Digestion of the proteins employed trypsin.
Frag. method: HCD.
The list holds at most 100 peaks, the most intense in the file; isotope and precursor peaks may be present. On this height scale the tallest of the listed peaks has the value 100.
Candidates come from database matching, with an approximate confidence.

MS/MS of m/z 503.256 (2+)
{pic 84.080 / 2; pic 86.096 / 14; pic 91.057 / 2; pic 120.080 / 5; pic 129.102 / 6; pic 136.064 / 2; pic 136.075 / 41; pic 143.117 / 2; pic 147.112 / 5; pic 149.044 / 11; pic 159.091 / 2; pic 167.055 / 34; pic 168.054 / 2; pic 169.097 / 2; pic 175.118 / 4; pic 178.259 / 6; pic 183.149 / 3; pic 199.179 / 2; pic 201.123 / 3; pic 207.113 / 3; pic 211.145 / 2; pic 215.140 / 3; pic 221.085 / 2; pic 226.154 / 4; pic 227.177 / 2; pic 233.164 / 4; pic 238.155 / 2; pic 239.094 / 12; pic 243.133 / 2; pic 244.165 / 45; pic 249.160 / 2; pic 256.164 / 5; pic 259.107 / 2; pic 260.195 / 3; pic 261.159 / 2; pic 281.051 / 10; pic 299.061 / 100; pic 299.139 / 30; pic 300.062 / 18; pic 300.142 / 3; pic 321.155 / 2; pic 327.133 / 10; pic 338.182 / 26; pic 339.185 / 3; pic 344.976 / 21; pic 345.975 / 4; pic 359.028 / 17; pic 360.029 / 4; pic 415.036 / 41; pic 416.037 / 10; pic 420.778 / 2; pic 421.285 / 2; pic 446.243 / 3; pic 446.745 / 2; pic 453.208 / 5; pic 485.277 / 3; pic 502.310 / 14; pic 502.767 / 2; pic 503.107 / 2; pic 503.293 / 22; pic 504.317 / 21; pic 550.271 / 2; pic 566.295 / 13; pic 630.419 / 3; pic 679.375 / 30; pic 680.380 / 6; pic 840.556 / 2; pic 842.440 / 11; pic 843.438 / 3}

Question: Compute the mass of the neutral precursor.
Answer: The expression (m/z − 1.00728) × 2 evaluates to 1004.497 Da.

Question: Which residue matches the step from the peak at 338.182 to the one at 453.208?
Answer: A difference of 115.026 is observed; it matches aspartate (D), residue mass 115.027.

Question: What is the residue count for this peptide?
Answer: 7 residues in total.

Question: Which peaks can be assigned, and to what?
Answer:
mz,ion
175.118,y1 +R
338.182,y2 +Y
453.208,y3 +D
566.295,y4 +L
679.375,y5 +L
842.440,y6 +Y
327.133,b2 +YY
321.155,y2-NH3
299.139,a2
86.096,imm. L/I
136.075,imm. Y
300.142,a2 M+1
339.185,y2 M+1
680.380,y5 M+1
843.438,y6 M+1

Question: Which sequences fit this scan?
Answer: YYLLDYR (confidence 0.99)

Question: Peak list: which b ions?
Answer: b2.

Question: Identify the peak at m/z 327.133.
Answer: m/z 327.133, ion b2, the first 2 residues (YY), charge 1+.